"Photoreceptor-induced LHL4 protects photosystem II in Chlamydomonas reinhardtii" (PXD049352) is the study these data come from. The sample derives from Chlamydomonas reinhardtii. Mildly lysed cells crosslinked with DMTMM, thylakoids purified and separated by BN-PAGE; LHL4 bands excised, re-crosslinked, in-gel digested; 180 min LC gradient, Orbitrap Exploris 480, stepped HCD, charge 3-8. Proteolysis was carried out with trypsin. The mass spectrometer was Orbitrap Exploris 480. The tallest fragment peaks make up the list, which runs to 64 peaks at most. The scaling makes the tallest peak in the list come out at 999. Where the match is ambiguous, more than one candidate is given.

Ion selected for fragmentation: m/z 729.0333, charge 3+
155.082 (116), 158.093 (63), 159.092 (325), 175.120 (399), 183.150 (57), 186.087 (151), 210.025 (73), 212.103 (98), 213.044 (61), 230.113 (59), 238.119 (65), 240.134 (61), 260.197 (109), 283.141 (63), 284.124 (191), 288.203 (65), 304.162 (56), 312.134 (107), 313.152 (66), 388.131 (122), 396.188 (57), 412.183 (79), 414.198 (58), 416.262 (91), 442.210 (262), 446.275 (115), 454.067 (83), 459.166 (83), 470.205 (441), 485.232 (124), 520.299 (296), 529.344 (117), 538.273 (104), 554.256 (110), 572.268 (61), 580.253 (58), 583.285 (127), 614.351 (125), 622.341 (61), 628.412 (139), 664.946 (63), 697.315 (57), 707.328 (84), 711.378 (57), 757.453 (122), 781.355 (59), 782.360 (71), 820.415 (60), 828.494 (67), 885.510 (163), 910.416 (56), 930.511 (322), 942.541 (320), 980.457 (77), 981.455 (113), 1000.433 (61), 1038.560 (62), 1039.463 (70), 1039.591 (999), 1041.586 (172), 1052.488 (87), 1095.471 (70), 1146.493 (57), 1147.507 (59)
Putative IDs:
1. PSASAASASGSGSQPGGAEVLQLR, probability 99%
Precursor mass error: +0.4 ppm
Matched intensity: 49%
Taxon: Chlamydomonas reinhardtii
Stretches of unproven order: P1-A5, A8-Q14
Peak assignments: 155.082 is int. PG, 158.093 is y(1)-NH3, 175.120 is y(1), 186.087 is int. GGA, 212.103 is int. PGG, 230.113 is int. ASA, 238.119 is b(3)-H2O, 283.141 is int. QPG, 288.203 is y(2), 313.152 is int. SQP, 396.188 is b(5)-H2O, 412.183 is int. PGGAE, 414.198 is b(5), 416.262 is y(3), 485.232 is b(6), 520.299 is y(10)++, 529.344 is y(4), 554.256 is b(7)-H2O, 572.268 is b(7), 628.412 is y(5), 757.453 is y(6), 828.494 is y(7), 885.510 is y(8), 942.541 is y(9), 1000.433 is b(13)-H2O, 1039.591 is y(10), 1146.493 is b(14)